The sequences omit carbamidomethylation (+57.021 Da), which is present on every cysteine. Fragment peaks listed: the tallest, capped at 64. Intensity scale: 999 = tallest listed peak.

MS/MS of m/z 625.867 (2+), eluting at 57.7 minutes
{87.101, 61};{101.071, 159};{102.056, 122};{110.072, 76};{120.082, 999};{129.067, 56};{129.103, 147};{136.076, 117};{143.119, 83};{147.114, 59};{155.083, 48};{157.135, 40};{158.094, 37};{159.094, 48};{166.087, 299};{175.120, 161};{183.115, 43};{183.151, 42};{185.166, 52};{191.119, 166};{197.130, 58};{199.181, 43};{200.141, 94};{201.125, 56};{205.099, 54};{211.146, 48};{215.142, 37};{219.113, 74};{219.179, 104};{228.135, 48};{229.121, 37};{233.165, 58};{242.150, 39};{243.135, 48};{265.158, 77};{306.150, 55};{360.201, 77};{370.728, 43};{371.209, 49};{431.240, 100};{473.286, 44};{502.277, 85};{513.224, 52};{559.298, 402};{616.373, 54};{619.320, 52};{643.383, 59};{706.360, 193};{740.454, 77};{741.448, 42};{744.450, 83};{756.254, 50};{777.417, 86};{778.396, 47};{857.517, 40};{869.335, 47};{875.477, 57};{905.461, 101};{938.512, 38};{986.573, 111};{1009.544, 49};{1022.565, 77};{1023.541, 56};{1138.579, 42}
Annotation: 166.087: y(1), 265.158: y(2), 1023.541: y(8), 616.373: b(5), 744.450: b(6), 857.517: b(7), 986.573: b(8), 211.146: b(2)-17, 101.071: Imm-Q, 102.056: Imm-E, 120.082: Imm-F
What it could be: {"KVFLQQLEVF": 0.99}
Modified residues: none
Formula: C61H95N13O15
Monoisotopic mass: 1249.7071 Da
Taxon: Homo sapiens
Precursor neutral mass: 1249.719 Da
Cleavage: one end was not made by the enzyme
Order not shown by the fragments: K1-V2, F3-Q5

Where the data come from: Source species: Homo sapiens. Pediatric focal segmental glomerulosclerosis patients were compared by steroid response to find proteins and pathways linked to steroid resistance. Formalin-fixed paraffin-embedded renal biopsies from steroid-sensitive and steroid-resistant patients were profiled by label-free LC-MS/MS proteomics. Sample conditions: material: kidney biopsy, formalin-fixed paraffin-embedded; clinical group: focal segmental glomerulosclerosis (children). Digest: trypsin. Precursors were fragmented using HCD; instrument: Q Exactive HF.